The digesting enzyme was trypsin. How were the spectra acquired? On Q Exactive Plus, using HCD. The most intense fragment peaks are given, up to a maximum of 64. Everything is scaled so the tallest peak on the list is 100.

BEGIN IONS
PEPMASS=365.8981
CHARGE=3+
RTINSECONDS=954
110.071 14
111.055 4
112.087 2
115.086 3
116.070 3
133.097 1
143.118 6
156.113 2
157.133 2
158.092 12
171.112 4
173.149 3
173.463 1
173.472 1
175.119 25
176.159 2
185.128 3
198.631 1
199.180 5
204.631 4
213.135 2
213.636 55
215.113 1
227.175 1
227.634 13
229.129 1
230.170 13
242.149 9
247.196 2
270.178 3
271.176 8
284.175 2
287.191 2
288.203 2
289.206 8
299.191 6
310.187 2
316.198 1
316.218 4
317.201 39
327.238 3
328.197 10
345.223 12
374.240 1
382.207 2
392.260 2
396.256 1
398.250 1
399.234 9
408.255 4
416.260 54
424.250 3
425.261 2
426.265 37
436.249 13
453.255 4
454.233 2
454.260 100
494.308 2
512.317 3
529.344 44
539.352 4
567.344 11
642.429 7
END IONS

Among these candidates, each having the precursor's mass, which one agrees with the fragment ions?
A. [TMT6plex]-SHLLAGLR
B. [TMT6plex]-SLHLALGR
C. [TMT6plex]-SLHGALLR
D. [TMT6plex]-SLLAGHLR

Candidate A: [TMT6plex]-SHLLAGLR.

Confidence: confident, 99%
Ions assigned:
110.071: immonium H
112.087: immonium R-17
143.118: internal-GL-28
157.133: internal-LA-28
158.092: y1-17
171.112: internal-GL
175.119: y1
185.128: internal-LA
199.180: internal-LL-28
227.175: internal-LL
227.634: b2(2+)
230.170: whole tag
242.149: internal-LAG
271.176: y2-17
284.175: b3(2+)
288.203: y2
289.206: a1
317.201: b1
328.197: y3-17
345.223: y3
398.250: y4-18
399.234: y4-17
416.260: y4
426.265: a2
436.249: b2-18
454.260: b2
512.317: y5-17
529.344: y5
539.352: a3
567.344: b3
642.429: y6